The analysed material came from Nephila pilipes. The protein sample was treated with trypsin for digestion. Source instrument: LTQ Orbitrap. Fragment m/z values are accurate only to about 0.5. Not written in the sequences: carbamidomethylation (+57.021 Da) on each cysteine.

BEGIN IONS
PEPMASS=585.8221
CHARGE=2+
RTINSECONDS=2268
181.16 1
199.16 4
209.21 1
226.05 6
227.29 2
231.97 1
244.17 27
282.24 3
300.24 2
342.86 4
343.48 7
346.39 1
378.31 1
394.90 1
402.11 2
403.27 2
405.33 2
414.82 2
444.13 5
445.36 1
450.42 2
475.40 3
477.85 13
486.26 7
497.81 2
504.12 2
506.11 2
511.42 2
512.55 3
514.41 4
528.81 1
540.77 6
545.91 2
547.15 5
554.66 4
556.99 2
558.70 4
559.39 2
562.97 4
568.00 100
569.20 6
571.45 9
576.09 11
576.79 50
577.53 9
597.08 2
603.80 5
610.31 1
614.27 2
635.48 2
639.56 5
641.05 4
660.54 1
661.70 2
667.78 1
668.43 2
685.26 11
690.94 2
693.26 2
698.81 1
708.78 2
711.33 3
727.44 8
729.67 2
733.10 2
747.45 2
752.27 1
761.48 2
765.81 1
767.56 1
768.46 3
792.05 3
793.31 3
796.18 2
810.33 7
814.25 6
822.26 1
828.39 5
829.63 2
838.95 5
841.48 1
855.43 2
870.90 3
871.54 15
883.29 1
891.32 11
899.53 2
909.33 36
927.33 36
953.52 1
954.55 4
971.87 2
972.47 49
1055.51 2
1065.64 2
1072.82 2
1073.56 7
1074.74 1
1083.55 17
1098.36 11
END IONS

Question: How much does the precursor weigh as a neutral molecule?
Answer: With 1.00728 as the proton mass, (m/z − 1.00728) × 2 = 1169.630 Da.

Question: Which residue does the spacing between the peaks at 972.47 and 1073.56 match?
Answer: Gap: 101.09 | Match: threonine (T) | Residue mass: 101.05

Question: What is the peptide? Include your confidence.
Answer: PTTGEQLTVPK - almost certain

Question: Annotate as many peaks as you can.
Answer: 199.16 b2+ | 244.17 y2+ | 282.24 b3-H2O+ | 444.13 y4+ | 477.85 y9-H2O++ | 486.26 b5+ | 576.79 prec-H2O++ | 685.26 y6+ | 727.44 b7+ | 810.33 b8-H2O+ | 828.39 b8+ | 871.54 y8+ | 909.33 b9-H2O+ | 927.33 b9+ | 954.55 y9-H2O+ | 972.47 y9+ | 1073.56 y10+ | 1074.74 y10+ 13C